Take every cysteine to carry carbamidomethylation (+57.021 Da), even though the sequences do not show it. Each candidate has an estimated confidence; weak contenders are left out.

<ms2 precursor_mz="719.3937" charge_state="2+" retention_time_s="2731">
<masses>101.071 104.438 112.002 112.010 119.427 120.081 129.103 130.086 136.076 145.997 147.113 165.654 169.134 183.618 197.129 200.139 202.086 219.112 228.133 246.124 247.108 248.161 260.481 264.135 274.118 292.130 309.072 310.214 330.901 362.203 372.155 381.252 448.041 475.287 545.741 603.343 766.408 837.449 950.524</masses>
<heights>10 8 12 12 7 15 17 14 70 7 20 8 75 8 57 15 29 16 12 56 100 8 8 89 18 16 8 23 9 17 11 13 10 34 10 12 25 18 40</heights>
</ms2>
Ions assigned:
* 101.071 = a1
* 129.103 = y1-H2O
* 130.086 = y1-NH3
* 136.076 = imm. Y
* 147.113 = y1
* 169.134 = PV-CO internal
* 197.129 = PV internal
* 200.139 = IN-CO internal
* 228.133 = IN internal
* 248.161 = y2
* 264.135 = a2
* 274.118 = b2-H2O
* 292.130 = b2
* 310.214 = PVL internal
* 362.203 = y3
* 372.155 = b3-NH3
* 381.252 = PVLA internal
* 475.287 = y4
* 603.343 = y5
* 766.408 = y6
* 837.449 = y7
* 950.524 = y8
Candidates, best first:
1. QYPVLAYQINTK (confident)
Modified residues: none
Formula: C67H104N16O19
Error: +4.5 ppm
Intensity explained: 65%
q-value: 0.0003
Protein: Proline--tRNA ligase (proS, S5ZW63)
Order not shown by the fragments: Q1-Y2, P3-V4

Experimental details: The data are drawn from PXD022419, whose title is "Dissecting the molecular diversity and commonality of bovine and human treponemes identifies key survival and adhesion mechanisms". The sample: organism: Treponema pedis; material: cell pellet. Digestion protease: trypsin. Instrument used: Q Exactive.